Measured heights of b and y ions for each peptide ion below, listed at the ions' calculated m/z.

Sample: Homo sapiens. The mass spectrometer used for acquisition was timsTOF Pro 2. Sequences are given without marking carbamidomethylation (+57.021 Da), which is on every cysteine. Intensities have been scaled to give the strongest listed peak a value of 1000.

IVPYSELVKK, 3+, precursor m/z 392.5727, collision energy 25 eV
473.276; 1000 b4
689.350; 614 b6
482.279; 414 y8++
374.276; 171 y3
616.403; 143 y5
703.435; 143 y6
866.498; 143 y7

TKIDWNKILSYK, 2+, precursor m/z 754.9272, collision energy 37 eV
1279.704; 1000 y10
886.478; 967 b7
999.562; 935 b8
865.514; 885 y7
147.113; 869 y1
1051.594; 803 y8
510.292; 688 y4
1112.646; 672 b9
343.234; 639 b3
397.208; 606 y3
644.340; 475 b5
230.150; 394 b2
1199.678; 361 b10
751.471; 344 y6
458.261; 164 b4
1166.620; 164 y9

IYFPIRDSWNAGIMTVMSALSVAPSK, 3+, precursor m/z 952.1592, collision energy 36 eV
402.235; 1000 y4
331.198; 817 y3
588.335; 805 y6
595.826; 792 y12++
234.145; 708 y2
1033.008; 683 y20++
634.360; 659 b5
859.488; 634 y9
661.346; 610 y13++
1177.587; 610 b21++
1321.685; 598 y13
701.419; 561 y7
424.223; 549 b3
682.343; 549 b11++
1134.071; 549 b20++
998.495; 512 b17++
1190.645; 512 y12
767.396; 488 b13++
710.854; 427 b12++
1262.640; 427 b23++
992.520; 402 b8
990.529; 366 y10
501.303; 354 y5
1042.011; 354 b18++
781.918; 256 y16++
772.456; 134 y8
1363.679; 134 b11
1420.701; 134 b12
1664.825; 134 b14
832.916; 122 b14++
1089.597; 122 y11
1178.599; 122 b9
1289.661; 122 y24++
1354.682; 122 b25++
1533.785; 122 b13

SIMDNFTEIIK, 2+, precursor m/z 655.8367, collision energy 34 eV
1110.550; 1000 y9
502.324; 429 y4
750.440; 353 y6
373.281; 329 y3
864.483; 318 y7
708.302; 300 b6
979.509; 282 y8
201.123; 276 b2
260.197; 265 y2
603.371; 159 y5
447.191; 147 b4
332.164; 135 b3
561.234; 59 b5

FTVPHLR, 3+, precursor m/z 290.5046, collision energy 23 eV
213.135; 1000 y3++
522.315; 885 y4
425.262; 771 y3
288.203; 574 y2
261.661; 475 y4++
621.383; 475 y5

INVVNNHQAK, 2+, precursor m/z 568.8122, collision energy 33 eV
228.134; 1000 b2
483.267; 691 y4
810.422; 468 y7
540.314; 394 b5
909.490; 394 y8
597.310; 298 y5
346.208; 277 y3
711.353; 106 y6

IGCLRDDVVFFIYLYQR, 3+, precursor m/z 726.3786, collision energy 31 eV
444.228; 1000 b4
923.996; 872 y14++
428.240; 667 y6++
466.241; 641 y3
1149.609; 641 y8
331.143; 603 b3
1175.588; 487 b10
579.325; 423 y4
514.763; 385 b9++
855.472; 359 y6
718.374; 333 b12++
1028.519; 333 b9
742.388; 308 y5
661.832; 295 b11++
1248.678; 295 y9
929.451; 282 b8
501.774; 141 y7++
830.383; 128 b7
1002.541; 128 y7